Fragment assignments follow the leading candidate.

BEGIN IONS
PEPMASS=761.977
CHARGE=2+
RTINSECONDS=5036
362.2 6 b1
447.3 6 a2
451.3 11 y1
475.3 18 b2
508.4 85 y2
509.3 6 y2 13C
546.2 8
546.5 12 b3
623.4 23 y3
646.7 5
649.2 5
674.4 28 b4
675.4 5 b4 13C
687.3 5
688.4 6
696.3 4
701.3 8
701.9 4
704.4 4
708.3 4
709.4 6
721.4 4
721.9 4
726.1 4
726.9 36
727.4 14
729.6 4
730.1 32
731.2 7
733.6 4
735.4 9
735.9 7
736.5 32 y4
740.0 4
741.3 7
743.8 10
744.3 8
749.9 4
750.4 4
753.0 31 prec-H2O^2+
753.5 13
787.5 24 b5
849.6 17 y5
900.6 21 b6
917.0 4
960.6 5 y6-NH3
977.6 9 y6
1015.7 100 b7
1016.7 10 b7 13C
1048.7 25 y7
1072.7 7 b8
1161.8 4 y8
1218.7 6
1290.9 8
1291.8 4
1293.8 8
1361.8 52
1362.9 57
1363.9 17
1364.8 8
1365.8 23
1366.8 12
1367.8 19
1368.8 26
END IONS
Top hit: (tmtpro)-GIAQILDGK(tmtpro) - 0.99
PTMs: a TMTpro tag on the N-terminus and a TMTpro tag on K9
Calculated mass: 1521.9376 Da
Protein: Nucleoside ABC transporter, periplasmic nucleoside-binding protein (KY5_1470, A0A291Q4M9)
Location: 280-288
Species: Streptomyces formicae
Precursor neutral mass: 1521.939 Da

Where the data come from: The sample was taken from Streptomyces formicae. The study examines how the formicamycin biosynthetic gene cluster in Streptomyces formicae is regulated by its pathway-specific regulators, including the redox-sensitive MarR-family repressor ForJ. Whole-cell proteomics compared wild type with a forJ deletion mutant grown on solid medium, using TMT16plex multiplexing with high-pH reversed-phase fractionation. Recorded for this sample: material: whole-cell biomass; medium: SFM agar; time: 5 days growth. Enzyme used for proteolysis: trypsin. The peptide ions were fragmented by CID; the mass spectrometer was Orbitrap Eclipse. Fragment tolerance: 0.5 m/z.